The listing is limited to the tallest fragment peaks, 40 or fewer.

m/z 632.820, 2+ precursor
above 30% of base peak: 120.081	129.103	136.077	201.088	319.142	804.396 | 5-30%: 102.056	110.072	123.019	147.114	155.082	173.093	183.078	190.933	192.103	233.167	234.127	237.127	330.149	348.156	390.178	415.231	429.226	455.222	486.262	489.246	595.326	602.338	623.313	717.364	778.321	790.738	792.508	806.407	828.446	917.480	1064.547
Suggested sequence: EAFLSDIVAHY (high, 99%)
Modified residues: none | Molecular formula: C59H85N13O18 | Bonds covered: 8 of 10 | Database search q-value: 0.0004 | Neutral mass: 1263.625 Da
Peaks accounted for: 102.056 = a1 | 110.072 = immonium H | 120.081 = immonium F | 136.077 = immonium Y | 173.093 = a2 | 183.078 = b2-H2O | 201.088 = b2 | 319.142 = y2 | 330.149 = b3-H2O | 348.156 = b3 | 390.178 = y3 | 489.246 = y4 | 602.338 = y5 | 717.364 = y6 | 804.396 = y7 | 917.480 = y8 | 1064.547 = y9

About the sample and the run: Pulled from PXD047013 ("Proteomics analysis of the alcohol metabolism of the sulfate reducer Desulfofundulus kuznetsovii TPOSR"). Species sampled: Desulfofundulus sp. TPOSR. The study asks which enzymes a newly isolated thermophilic sulfate reducer uses to oxidise methanol, since its methyl transferase operon is incomplete. Cells were grown with sulfate and methanol, ethanol or lactate as electron donor, in medium with or without cobalt and vitamin B12, and whole-cell proteomes were compared by label-free quantification. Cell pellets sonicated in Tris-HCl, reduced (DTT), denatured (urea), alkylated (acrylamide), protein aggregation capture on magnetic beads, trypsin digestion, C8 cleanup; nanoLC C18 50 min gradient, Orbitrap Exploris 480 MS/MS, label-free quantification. The sample: strain: TPOSR (DSM 110707); genome: GCF_011393055.1; material: cells; time: mid-exponential phase. Cleavage enzyme: trypsin. Spectra from Orbitrap Exploris 480, fragmentation method HCD.